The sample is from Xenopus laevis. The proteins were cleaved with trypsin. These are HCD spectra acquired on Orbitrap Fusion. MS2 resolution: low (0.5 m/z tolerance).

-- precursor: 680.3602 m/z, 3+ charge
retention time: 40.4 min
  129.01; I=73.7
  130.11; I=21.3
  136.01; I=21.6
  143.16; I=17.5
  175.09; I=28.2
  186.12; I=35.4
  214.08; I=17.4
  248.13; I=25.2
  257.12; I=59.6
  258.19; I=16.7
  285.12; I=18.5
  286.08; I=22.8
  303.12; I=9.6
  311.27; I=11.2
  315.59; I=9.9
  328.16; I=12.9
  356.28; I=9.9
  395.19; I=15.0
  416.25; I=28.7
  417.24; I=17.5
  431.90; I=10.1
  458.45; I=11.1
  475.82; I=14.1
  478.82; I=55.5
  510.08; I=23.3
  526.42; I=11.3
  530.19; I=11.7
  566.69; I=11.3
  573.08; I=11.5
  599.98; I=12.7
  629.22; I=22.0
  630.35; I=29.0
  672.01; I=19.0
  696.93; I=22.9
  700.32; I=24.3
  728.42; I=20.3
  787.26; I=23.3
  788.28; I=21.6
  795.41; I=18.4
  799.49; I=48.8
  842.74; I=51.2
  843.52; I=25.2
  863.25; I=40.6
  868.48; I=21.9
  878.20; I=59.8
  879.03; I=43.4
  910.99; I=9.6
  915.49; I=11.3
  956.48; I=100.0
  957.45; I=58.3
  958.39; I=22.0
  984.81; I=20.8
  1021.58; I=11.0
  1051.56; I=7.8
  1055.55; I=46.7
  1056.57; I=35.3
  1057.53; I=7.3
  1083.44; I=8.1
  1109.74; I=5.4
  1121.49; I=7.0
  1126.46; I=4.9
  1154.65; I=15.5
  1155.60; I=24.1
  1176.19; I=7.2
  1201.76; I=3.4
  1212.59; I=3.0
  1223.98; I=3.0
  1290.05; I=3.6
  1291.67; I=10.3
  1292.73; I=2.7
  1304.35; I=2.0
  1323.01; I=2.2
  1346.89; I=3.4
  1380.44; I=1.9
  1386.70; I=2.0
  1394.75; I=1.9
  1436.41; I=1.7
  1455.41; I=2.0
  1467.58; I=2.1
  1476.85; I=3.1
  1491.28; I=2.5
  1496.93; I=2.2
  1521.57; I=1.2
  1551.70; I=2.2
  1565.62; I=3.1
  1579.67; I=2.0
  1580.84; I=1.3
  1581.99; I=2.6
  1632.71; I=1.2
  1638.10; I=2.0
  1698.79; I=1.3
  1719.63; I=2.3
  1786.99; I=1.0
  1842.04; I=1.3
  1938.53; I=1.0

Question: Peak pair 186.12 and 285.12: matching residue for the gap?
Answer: A residue mass of 99.07, that of valine (V), matches the observed gap of 99.00.

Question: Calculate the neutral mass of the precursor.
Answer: M = (m/z − 1.00728) × 3 = 2038.059 Da.

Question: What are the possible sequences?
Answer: AGGVASGFTHVVPNDVDIKR
Confidence in the match: confident, 99%

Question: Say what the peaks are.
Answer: 129.01 is b2, 143.16 is b4(2+) or y2-18(2+), 175.09 is y1, 186.12 is b3, 257.12 is a4, 285.12 is b4, 286.08 is y2-17, 303.12 is y2, 328.16 is a5, 356.28 is b5, 416.25 is y3, 478.82 is y8(2+), 629.22 is b8-18, 630.35 is y5, 728.42 is y6-17, 842.74 is y15(2+), 878.20 is y16(2+), 956.48 is y8, 957.45 is y8 iso1, 984.81 is y19(2+), 1055.55 is y9, 1056.57 is y9 iso1, 1083.44 is b12, 1154.65 is y10, 1291.67 is y11, 1292.73 is y11 iso1